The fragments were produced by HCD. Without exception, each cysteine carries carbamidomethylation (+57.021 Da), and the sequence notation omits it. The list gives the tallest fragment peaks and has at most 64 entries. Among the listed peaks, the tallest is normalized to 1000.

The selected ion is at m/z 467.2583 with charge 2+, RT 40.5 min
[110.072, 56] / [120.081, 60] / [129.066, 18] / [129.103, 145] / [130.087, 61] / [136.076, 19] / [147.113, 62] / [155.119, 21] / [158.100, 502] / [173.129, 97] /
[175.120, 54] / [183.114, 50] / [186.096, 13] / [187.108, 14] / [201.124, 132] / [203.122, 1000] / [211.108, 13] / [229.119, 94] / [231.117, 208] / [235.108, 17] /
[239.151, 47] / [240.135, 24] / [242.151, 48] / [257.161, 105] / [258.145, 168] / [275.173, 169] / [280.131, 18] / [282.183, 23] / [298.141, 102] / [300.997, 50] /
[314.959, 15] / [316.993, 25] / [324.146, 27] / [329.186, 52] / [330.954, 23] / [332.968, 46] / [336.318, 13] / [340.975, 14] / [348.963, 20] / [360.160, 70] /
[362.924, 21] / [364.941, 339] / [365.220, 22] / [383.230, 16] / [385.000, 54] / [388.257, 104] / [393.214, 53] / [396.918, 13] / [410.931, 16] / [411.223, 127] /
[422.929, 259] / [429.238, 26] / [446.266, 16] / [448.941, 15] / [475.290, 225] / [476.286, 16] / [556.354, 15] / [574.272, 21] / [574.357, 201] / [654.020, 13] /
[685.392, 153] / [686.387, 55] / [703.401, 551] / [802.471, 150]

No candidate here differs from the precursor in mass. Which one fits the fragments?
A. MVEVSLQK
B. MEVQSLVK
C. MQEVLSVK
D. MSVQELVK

A fits best. How many b and y ions does each candidate match? 9 for A, 4 for B, 2 for C and 2 for D.

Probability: 99%
Annotation:
  129.10 y1-H2O+
  130.09 y1-NH3+
  147.11 y1+
  173.13 int SL-CO
  183.11 int SL-H2O
  187.11 int VS
  201.12 int SL
  203.12 a2+
  211.11 int VE-H2O
  229.12 int VE
  231.12 b2+
  242.15 int LQ
  257.16 y2-H2O+
  258.15 y2-NH3+
  275.17 y2+
  329.19 int SLQ
  360.16 b3+
  388.26 y3+
  429.24 int EVSL
  475.29 y4+
  574.36 y5+
  685.39 y6-H2O+
  703.40 y6+
  802.47 y7+